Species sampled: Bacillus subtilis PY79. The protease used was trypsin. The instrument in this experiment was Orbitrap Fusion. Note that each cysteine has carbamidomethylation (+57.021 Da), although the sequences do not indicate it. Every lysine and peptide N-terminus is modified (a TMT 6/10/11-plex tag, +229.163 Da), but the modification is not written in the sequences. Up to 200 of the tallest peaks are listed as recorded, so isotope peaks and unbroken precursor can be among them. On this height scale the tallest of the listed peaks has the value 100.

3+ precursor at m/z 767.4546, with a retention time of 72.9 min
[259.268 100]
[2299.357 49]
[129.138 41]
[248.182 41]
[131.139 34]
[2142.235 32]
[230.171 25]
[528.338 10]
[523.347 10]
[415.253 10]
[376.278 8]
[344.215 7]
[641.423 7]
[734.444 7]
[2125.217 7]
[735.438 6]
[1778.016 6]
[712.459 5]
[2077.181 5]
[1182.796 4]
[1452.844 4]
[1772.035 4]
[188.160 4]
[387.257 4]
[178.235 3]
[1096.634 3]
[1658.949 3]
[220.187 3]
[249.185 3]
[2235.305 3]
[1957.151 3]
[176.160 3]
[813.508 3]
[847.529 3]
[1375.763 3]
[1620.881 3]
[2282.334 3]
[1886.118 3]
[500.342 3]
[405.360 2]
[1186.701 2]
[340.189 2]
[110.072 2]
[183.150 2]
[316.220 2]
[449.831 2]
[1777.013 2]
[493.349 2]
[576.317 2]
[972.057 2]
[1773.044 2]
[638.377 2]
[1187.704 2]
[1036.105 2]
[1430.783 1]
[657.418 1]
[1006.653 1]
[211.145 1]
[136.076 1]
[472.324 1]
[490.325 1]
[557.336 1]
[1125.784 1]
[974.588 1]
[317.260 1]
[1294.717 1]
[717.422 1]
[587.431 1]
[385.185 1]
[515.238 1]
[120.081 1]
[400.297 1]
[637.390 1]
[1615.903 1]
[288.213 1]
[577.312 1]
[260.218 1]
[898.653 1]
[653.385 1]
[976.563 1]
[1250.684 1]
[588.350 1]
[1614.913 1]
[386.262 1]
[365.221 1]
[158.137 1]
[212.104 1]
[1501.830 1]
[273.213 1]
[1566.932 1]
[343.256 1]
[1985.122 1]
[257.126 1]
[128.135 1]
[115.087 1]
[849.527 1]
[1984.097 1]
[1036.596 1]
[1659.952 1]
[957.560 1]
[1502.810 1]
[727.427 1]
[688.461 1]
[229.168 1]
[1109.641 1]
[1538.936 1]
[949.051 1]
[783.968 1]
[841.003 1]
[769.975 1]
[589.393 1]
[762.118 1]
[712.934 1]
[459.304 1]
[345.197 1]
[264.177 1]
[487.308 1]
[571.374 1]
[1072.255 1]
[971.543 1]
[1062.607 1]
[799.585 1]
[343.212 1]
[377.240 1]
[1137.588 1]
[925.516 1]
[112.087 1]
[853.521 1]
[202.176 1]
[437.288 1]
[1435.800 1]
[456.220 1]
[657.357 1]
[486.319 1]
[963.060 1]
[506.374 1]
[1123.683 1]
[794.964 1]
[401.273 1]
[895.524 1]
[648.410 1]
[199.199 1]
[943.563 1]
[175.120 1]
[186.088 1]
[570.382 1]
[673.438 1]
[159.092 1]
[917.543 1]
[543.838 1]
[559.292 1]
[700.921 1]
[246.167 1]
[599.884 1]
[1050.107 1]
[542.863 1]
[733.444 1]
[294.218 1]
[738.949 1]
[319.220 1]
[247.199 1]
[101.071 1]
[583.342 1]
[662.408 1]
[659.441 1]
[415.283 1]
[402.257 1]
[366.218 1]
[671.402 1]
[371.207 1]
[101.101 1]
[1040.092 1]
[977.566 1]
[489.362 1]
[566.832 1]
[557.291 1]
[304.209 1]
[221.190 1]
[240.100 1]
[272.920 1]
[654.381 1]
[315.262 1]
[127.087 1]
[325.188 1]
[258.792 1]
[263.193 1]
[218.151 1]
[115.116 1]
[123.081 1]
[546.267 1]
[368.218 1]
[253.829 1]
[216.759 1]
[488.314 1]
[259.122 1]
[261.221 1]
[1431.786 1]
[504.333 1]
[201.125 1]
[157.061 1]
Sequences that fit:
1) NAIIATGSRPIELPNFK isolated at M+1, probability 90%
PTMs: only the fixed ones
Chemical formula: C99[13C]8H177N25[15N]2O28
Share of listed intensity explained: 44%
Protein match: Dihydrolipoyl dehydrogenase (pdhD, P21880)
Position in protein: 142-158
Order taken from the database: G7-S8, P10-I11
Annotation:
  2299.357 p
  129.138 tag reporter
  131.139 tag reporter
  230.171 cleaved tag
  528.338 b3
  523.347 y2
  415.253 b2
  376.278 y1
  344.215 b1
  641.423 b4
  734.444 y4
  1778.016 b15 iso1
  712.459 b5
  1452.844 b12
  1772.035 y14
  387.257 a2
  1096.634 b9-NH3
  1658.949 y13
  813.508 b6
  847.529 y5
  500.342 a3
  1186.701 y8
  340.189 int(PIE)
  316.220 a1
  1777.013 b15
  1773.044 y14 iso1
  1187.704 y8 iso1
  557.336 b9²⁺
  717.422 y4-NH3
  120.081 immonium F
  637.390 y3
  976.563 y6
  128.135 tag reporter
  1659.952 y13 iso1
  957.560 b8
  112.087 immonium R-NH3
  662.408 b11²⁺
  977.566 y6 iso1
  325.188 int(LPN)